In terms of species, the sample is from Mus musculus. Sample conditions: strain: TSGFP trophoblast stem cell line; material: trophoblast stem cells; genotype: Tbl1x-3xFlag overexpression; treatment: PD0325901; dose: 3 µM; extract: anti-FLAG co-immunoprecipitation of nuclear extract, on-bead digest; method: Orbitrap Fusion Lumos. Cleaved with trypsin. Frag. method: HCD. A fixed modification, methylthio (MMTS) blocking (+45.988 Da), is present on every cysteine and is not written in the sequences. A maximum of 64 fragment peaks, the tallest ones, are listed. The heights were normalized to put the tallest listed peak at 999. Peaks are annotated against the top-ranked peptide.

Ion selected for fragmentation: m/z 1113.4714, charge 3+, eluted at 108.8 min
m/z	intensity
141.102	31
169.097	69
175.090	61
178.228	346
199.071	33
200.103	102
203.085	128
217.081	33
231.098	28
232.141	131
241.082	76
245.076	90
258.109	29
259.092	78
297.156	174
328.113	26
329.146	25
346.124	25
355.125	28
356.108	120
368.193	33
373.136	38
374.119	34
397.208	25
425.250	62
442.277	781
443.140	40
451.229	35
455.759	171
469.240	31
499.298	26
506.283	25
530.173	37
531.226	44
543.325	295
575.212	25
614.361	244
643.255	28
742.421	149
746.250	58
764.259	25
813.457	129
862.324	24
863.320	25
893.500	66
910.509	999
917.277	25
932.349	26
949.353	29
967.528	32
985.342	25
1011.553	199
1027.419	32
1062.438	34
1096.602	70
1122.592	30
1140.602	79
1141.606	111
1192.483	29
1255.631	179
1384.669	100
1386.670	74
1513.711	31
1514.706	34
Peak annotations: {"int PA-CO": 141.10, "int PA": 169.10, "a2": 175.09, "int SE-H2O": 199.07, "int AQ": 200.10, "b2": 203.09, "int SE": 217.08, "int ET": 231.10, "y2": 232.14, "int EE-H2O": 241.08, "int ED": 245.08, "int QE": 258.11, "int EE": 259.09, "int PAQ": 297.16, "int SEE-H2O": 328.11, "int AQE": 329.15, "int SEE": 346.12, "int QED-H2O": 355.13, "int EED-H2O": 356.11, "int PAQA": 368.19, "int QED": 373.14, "int EED": 374.12, "y4-NH3": 425.25, "y4": 442.28, "y9^2": 455.76, "int PAQAT": 469.24, "y10^2": 506.28, "b5": 531.23, "y5": 543.33, "y6": 614.36, "y7": 742.42, "y8": 813.46, "b8": 862.32, "b8 13C": 863.32, "y9": 910.51, "b9": 949.35, "y10": 1011.55, "b10": 1062.44, "y11-H2O": 1122.59, "y11": 1140.60, "y11 13C": 1141.61, "y12": 1255.63, "y13": 1384.67, "y14": 1513.71, "y14 13C": 1514.71}
Best match: AMAQEDSESLEEDSSSEEEDETPAQATPLGR
Estimated probability: 0.99
Other possibilities: none
Modified residues: none; Error: +0.7 ppm; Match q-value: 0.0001; From protein: Treacle protein (Tcof1, O08784); Taxon: Mus musculus